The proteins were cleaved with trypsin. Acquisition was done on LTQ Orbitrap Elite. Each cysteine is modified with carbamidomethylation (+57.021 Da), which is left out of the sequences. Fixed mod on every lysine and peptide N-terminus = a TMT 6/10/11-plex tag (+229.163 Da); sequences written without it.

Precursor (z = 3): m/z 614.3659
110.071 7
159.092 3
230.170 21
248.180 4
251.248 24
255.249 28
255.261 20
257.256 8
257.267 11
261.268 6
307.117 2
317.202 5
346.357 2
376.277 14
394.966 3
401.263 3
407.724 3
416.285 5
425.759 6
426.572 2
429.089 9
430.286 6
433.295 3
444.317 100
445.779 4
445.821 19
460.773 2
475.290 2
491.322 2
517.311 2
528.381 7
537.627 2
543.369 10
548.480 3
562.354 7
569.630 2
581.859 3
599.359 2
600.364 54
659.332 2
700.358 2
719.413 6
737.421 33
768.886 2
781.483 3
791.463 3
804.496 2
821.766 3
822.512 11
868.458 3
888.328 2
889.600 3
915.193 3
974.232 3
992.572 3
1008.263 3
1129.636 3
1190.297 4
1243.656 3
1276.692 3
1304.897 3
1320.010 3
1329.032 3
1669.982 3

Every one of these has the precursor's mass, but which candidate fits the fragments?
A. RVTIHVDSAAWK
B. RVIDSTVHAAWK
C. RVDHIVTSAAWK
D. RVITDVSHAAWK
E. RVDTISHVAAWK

Best fit: C
Matched b and y ions: 4 for A, 4 for B, 8 for C, 4 for D and 4 for E.

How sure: confident
Assigned peaks: 110.071: H immonium; 159.092: W immonium; 230.170: cleaved tag; 317.202: y3^2; 376.277: y1; 425.759: b5^2; 475.290: b6^2; 517.311: b7-NH3^2; 562.354: y2; 600.364: b3; 719.413: b4-H2O; 737.421: b4; 791.463: y5